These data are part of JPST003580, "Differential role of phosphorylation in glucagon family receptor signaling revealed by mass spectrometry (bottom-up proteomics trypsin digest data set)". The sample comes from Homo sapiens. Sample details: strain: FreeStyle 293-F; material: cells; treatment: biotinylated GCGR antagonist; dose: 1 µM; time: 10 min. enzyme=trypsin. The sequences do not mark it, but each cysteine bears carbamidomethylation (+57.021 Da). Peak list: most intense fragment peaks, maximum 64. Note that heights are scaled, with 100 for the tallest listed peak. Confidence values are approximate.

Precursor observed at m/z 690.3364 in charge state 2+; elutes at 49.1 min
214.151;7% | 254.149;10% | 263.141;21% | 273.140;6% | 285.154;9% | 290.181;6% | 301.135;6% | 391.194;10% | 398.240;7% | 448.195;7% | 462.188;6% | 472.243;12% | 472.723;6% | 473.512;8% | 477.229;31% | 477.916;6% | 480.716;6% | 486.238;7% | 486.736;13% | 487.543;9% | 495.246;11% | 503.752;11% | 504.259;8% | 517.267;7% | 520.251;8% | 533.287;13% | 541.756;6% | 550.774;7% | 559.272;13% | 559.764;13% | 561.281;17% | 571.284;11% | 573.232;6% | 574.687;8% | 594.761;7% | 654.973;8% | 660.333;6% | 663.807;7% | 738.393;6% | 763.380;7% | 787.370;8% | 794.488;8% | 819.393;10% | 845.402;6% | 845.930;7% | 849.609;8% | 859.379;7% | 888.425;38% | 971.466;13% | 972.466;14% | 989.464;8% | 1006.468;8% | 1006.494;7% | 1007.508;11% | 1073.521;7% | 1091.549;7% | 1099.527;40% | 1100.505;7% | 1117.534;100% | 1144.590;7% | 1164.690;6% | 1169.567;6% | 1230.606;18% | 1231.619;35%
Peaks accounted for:
1117.534	b9
1099.527	b9-H2O
888.425	b7
263.141	y2
1230.606	b10
561.281	b4
972.466	b8-H2O isotope
533.287	a4
559.272	b9^2
971.466	b8-H2O
495.246	b8^2
391.194	y3
819.393	y7
989.464	b8
787.370	b6
1100.505	b9-NH3
448.195	int FYH
486.238	b8-H2O^2
What it could be: {"IFYHPETTQLM": "99%"}
Modified residues: none
Calculated mass: 1378.6591 Da
Precursor error: -0.6 ppm
Explained intensity: 47%
Backbone bonds with an ion: 6 of 10
Measured neutral mass: 1378.658 Da
Cleavage: one end was not made by the enzyme